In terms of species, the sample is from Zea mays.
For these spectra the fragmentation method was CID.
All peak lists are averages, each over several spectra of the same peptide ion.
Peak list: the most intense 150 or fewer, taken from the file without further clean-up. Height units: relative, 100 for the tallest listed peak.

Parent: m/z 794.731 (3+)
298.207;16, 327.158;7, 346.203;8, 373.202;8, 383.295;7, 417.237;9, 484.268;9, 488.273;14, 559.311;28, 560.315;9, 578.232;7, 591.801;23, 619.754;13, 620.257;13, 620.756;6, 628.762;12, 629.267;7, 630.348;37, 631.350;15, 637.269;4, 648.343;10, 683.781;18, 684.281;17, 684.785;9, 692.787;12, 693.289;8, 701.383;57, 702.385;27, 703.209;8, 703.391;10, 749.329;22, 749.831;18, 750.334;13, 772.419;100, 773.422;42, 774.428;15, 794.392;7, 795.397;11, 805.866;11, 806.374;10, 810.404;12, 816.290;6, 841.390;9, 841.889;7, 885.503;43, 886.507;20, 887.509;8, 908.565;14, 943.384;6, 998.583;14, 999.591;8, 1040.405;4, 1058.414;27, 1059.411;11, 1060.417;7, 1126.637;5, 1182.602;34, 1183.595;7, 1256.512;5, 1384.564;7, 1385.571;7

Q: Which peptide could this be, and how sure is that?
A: ELLGADDNDDPTQLIAAAAAAAQK
Chance of being right: 99%

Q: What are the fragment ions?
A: 346.20 [y3]; 417.24 [y4]; 488.27 [y5]; 559.31 [y6]; 630.35 [y7]; 701.38 [y8]; 772.42 [y9]; 885.50 [y10]; 998.58 [y11]; 1126.64 [y12]; 484.27 [b5]; 943.38 [b9]; 1058.41 [b10]; 1256.51 [b12]; 1384.56 [b13]; 1040.41 [b10-18]; 298.21 [internal LIA]; 327.16 [internal PTQ]; 560.32 [y6+i]; 631.35 [y7+i]; 702.39 [y8+i]; 703.39 [y8+2i]; 773.42 [y9+i]; 774.43 [y9+2i]; 886.51 [y10+i]; 887.51 [y10+2i]; 999.59 [y11+i]; 1059.41 [b10+i]; 1060.42 [b10+2i]; 1385.57 [b13+i]

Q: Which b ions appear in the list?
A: b5, b9, b10, b12 and b13.

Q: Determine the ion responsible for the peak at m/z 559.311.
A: Ion: y6. m/z: 559.311. Corresponds to the last 6 residues (AAAAQK), charge 1+.

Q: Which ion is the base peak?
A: Ion: y9. m/z: 772.419. Corresponds to the last 9 residues (AAAAAAAQK), charge 1+.